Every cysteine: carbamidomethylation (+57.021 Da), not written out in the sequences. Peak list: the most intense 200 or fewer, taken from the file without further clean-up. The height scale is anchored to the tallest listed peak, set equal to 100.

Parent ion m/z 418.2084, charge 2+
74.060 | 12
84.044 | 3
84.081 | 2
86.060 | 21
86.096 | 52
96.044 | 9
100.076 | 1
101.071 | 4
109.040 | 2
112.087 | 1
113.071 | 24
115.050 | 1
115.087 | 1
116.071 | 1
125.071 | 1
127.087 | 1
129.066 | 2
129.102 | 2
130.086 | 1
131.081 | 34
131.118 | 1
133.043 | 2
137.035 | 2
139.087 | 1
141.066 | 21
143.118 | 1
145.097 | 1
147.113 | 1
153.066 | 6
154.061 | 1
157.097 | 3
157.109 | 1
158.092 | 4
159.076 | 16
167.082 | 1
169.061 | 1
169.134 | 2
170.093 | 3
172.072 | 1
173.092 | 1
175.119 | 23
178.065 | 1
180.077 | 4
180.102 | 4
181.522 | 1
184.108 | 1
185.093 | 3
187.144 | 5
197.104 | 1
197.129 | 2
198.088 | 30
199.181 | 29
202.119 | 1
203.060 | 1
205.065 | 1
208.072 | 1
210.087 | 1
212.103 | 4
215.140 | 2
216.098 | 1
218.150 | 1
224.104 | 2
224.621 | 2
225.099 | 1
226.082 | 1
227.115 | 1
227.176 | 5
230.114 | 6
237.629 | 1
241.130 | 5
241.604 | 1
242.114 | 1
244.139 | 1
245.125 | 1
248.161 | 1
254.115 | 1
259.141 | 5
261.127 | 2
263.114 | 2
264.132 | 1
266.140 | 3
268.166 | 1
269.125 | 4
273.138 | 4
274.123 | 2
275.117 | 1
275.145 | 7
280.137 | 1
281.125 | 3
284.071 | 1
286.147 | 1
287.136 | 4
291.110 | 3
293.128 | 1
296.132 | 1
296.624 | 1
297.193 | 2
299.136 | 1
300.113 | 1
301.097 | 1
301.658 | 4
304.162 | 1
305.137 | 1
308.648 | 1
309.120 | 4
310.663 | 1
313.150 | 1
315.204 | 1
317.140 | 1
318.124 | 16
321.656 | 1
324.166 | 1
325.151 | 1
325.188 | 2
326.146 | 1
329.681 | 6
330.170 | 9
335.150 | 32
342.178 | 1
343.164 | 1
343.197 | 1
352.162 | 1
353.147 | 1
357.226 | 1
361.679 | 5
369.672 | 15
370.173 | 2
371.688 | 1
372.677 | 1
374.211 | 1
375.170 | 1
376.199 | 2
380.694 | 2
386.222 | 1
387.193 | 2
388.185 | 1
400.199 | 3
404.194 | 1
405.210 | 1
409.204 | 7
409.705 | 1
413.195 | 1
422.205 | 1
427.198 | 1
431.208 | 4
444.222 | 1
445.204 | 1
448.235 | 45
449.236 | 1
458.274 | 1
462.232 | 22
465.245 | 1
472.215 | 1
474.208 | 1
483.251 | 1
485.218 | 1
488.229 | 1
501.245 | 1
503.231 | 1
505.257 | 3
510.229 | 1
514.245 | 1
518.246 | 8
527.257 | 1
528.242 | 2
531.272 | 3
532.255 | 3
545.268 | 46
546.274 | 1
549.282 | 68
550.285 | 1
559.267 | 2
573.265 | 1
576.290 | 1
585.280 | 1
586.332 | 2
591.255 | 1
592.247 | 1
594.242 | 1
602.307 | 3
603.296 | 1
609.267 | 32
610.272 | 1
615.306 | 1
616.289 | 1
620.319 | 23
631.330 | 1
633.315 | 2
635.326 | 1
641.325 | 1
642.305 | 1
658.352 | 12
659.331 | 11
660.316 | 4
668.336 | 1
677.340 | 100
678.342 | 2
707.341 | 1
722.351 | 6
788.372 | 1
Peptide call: GTGATLCR
Assignment confidence: 99%
Alternatives: none
Modified residues: only the fixed ones; Chemical formula: C32H58N12O12S; Share of listed intensity explained: 60%; Protein's organism: Pisum sativum; Neutral mass: 834.402 Da
Explained peaks: y6 at 677.340; y4 at 549.282; L/I immonium at 86.096; y3 at 448.235; a2 at 131.081; y2 at 335.150; b3-H2O at 198.088; y5 at 620.319; y1 at 175.119; b2-H2O at 141.066; b2 at 159.076; y2-NH3 at 318.124; T immonium at 74.060; y6-H2O at 659.331; y6-H2O²⁺ at 330.170; precursor-H2O²⁺ at 409.204; y4²⁺ at 275.145; TGA internal at 230.114; TL-CO internal at 187.144; a4 at 259.141; y3-NH3 at 431.208; GA-CO internal at 101.071; y5-H2O²⁺ at 301.658; b4 at 287.136; b4-H2O at 269.125; y1-NH3 at 158.092; y6-NH3 at 660.316; TGA-H2O internal at 212.103; y5-H2O at 602.307; y4-H2O²⁺ at 266.140; y4-H2O at 531.272; y4-NH3 at 532.255; C(cam) immonium at 133.043; TL-H2O internal at 197.129; y6 iso1 at 678.342; LC internal at 274.123; TL internal at 215.140; y7-H2O²⁺ at 380.694; GA internal at 129.066; R-NH3 immonium at 112.087; AT internal at 173.092; b5 at 388.185; b3 at 216.098; y4 iso1 at 550.285; AT-CO internal at 145.097; y5-NH3 at 603.296; TLC internal at 375.170; GATL internal at 343.197; y1-H2O at 157.109; y2-H2O at 317.140; y3 iso1 at 449.236; y5²⁺ at 310.663; precursor-H2O²⁺ iso1 at 409.705

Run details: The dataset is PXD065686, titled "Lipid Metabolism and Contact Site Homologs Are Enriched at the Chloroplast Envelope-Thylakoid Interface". Organism of origin: Lathyrus oleraceus. Recorded for this sample: material: chloroplast membrane fraction; extract: sucrose gradient membrane fraction, in-gel tryptic digest. Proteins were proteolysed with trypsin. For these measurements the instrument was Orbitrap Eclipse.